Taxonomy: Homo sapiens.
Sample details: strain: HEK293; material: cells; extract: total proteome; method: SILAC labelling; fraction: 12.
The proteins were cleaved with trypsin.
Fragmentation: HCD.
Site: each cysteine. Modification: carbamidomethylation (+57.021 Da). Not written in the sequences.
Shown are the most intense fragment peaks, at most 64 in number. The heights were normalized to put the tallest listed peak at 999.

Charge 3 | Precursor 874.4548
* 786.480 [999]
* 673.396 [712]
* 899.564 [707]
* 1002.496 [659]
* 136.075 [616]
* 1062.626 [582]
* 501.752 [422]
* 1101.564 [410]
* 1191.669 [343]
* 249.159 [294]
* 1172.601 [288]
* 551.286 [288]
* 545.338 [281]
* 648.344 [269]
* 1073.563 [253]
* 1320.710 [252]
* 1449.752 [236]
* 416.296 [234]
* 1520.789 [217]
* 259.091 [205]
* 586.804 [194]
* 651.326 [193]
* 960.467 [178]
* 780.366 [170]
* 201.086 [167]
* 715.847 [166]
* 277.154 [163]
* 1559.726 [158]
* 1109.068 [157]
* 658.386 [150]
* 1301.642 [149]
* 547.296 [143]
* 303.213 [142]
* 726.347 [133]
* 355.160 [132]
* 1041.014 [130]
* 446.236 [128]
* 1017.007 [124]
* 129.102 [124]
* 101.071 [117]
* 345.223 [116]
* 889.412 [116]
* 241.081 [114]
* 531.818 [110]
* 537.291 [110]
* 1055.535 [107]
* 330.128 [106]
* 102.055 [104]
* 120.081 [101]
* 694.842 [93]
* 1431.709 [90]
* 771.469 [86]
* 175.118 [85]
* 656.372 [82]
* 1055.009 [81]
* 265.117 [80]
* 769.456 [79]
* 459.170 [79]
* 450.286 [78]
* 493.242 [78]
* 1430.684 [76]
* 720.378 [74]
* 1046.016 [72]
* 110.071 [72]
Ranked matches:
- LYNRTPEQVAEEEYLLQELRK 0.99
Modified residues: none
Chemical formula: C116H185N31O38
Monoisotopic mass: 2620.3497 Da
Mass error: -2.7 ppm
Bonds covered: 15 of 20
Precursor neutral mass: 2620.343 Da
Residues whose order the peaks leave open: L1-Y2, N3-R4, P6-Q8, R20-K21
What each peak is: 101.071 -> Imm-Q, 102.055 -> Imm-E, 129.102 -> y1-18, 136.075 -> Imm-Y, 201.086 -> AE internal, 241.081 -> EE-18 internal, 249.159 -> a2, 259.091 -> EE internal, 277.154 -> b2, 303.213 -> y2, 330.128 -> AEE internal, 355.160 -> PEQ internal, 416.296 -> y3, 450.286 -> y7^2+, 459.170 -> AEEE internal, 493.242 -> b8-17^2+, 501.752 -> b8^2+, 531.818 -> y8^2+, 545.338 -> y4, 547.296 -> b4, 551.286 -> b9^2+, 586.804 -> b10^2+, 648.344 -> b5, 651.326 -> b11^2+, 656.372 -> y5-17, 673.396 -> y5, 715.847 -> b12^2+, 769.456 -> y6-17, 780.366 -> b13^2+, 786.480 -> y6, 899.564 -> y7, 1002.496 -> b8, 1062.626 -> y8, 1073.563 -> a9, 1101.564 -> b9, 1172.601 -> b10, 1191.669 -> y9, 1301.642 -> b11, 1320.710 -> y10, 1430.684 -> b12, 1449.752 -> y11, 1520.789 -> y12, 1559.726 -> b13